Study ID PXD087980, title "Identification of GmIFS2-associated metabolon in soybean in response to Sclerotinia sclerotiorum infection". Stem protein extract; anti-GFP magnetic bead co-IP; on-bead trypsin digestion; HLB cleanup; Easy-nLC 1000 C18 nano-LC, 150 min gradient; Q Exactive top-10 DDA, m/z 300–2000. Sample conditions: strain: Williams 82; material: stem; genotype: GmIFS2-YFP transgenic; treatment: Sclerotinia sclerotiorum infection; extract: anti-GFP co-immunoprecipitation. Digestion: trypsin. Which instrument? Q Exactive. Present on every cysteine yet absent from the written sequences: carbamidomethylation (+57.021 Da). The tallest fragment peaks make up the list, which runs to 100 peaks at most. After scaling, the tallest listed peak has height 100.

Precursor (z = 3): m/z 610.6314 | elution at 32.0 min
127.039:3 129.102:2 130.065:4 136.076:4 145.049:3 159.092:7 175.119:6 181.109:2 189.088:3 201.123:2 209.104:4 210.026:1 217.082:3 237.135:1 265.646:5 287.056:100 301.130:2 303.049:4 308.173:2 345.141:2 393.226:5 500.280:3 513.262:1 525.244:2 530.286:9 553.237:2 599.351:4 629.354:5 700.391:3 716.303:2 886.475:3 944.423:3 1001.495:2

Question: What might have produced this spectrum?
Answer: SEQAHYLDWAVHAFR
Confidence in the match: almost certain, 99%
Not ruled out: none close

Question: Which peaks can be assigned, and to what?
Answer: 136.076 Imm-Y, 159.092 Imm-W, 175.119 y1, 189.088 a2, 217.082 b2, 265.646 y4++, 308.173 int AVH, 345.141 b3, 393.226 y3, 513.262 y4-NH3, 525.244 a5, 530.286 y4, 553.237 b5, 629.354 y5, 700.391 y6, 716.303 b6, 886.475 y7, 1001.495 y8

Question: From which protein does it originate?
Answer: 5-methyltetrahydropteroyltriglutamate--homocysteine S-methyltransferase (LOC100802039, A0A0R4J5Z8), residues 618 to 632; the same sequence is also encoded elsewhere (other genes: 1).